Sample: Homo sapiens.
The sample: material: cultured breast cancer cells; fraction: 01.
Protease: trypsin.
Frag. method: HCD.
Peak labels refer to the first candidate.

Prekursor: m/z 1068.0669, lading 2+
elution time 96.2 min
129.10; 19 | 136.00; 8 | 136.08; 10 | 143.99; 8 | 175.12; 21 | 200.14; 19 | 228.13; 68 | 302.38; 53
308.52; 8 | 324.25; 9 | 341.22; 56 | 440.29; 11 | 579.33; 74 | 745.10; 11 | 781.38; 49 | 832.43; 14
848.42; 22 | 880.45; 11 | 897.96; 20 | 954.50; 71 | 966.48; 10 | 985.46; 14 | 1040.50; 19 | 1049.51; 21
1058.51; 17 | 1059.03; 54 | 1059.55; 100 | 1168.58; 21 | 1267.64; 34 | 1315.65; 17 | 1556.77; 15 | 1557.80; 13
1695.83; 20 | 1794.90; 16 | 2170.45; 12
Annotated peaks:
175.12: y1
579.33: y5
781.38: y7
880.45: y8
1168.58: y10
1267.64: y11
1695.83: y15
848.42: y15(2+)
1794.90: y16
897.96: y16(2+)
954.50: y17(2+)
228.13: b2
341.22: b3
440.29: b4
200.14: a2
1059.55: parent-NH3(2+)
Match: NILVNSNLVC(cam)KVSDFGLSR
How sure: near certain, 99%
Mods: carbamidomethylation on C10 | Theoretical neutral mass: 2134.1205 Da | Error: -0.6 ppm | Order taken from the database: N1-I2, N5-L8, C10-K11, S13-D14, F15-S18